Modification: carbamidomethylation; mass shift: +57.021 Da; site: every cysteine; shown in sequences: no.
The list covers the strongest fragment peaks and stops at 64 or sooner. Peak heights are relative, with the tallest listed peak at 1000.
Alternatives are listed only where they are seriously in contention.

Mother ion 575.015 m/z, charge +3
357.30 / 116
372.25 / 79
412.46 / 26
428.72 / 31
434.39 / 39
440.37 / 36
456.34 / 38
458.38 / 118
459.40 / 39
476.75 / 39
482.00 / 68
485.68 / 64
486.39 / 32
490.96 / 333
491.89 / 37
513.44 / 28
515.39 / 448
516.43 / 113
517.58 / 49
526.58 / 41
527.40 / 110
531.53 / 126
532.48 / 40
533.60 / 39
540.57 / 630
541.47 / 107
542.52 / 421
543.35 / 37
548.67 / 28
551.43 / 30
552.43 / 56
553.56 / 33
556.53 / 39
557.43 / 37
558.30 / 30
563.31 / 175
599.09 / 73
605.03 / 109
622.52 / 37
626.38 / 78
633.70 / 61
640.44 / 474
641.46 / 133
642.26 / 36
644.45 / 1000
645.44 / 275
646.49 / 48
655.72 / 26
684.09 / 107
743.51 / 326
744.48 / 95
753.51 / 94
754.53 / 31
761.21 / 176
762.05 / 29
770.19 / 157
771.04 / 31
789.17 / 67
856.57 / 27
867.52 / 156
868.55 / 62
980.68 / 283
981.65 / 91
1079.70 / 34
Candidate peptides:
- AITQLILNLVEGTPIK (prob. 99%)
Chemical formula: C79H139N19O23
Calculated mass: 1722.0291 Da
Bond coverage: 11 of 15
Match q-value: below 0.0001
Residues whose order the peaks leave open: A1-I2, T3-L5, P14-I15
Marked peaks:
mz,ion
357.30,y_3
372.25,y_7++
434.39,b_8++
440.37,y_4-H2O
458.38,y_4
459.40,y_4 M+1
490.96,b_9++
515.39,y_5
516.43,y_5 M+1
527.40,b_5
531.53,b_10-H2O++
540.57,b_10++
542.52,y_10++
599.09,y_11++
605.03,b_11++
622.52,b_6-H2O
626.38,y_6-H2O
640.44,b_6
641.46,b_6 M+1
644.45,y_6
645.44,y_6 M+1
684.09,b_13++
743.51,y_7
744.48,y_7 M+1
753.51,b_7
754.53,b_7 M+1
761.21,y_14-H2O++
770.19,y_14++
789.17,b_15++
856.57,y_8
867.52,b_8
868.55,b_8 M+1
980.68,b_9
981.65,b_9 M+1
1079.70,b_10

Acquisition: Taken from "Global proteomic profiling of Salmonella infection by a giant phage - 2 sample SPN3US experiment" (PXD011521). Cleavage enzyme: trypsin. Recorded on LTQ Orbitrap Velos. Fragments were measured at unit resolution, so match them within 0.5 m/z.